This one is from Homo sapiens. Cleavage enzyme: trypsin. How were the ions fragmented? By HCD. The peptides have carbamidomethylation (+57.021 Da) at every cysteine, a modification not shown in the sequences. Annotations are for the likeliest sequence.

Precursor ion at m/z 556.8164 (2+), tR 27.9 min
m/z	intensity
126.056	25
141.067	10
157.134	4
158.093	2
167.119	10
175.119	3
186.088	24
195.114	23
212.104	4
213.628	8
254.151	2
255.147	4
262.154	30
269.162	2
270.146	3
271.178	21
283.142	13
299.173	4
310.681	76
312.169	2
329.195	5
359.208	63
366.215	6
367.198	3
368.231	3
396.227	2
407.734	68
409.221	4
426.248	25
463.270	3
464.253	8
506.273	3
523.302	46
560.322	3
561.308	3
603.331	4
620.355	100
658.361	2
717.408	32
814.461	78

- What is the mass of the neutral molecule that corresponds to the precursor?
  With 1.00728 as the proton mass, (m/z − 1.00728) × 2 = 1111.618 Da.

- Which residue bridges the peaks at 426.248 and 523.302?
  The gap amounts to 97.054; the matching residue is proline (P) at residue mass 97.053.

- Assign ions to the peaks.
  * 620.355 = y6
* 814.461 = y8
* 310.681 = y6++
* 407.734 = y8++
* 359.208 = y7++
* 523.302 = y5
* 717.408 = y7
* 426.248 = y4
* 186.088 = b3
* 195.114 = int PP
* 271.178 = a4
* 167.119 = int PP-CO
* 329.195 = y3
* 299.173 = b4
* 409.221 = y4-NH3
* 603.331 = y6-NH3
* 175.119 = y1
* 368.231 = a5
* 506.273 = y5-NH3
* 158.093 = a3
* 396.227 = b5
* 312.169 = y3-NH3

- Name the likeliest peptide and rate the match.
  #1 GGAIPPPPPPGR	99%

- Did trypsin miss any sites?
  None were missed.

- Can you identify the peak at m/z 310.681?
  m/z 310.681, ion y6++, the last 6 residues (PPPPGR), charge 2+.

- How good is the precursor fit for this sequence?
  Theoretical m/z = 556.8142, thus error = +4.0 ppm.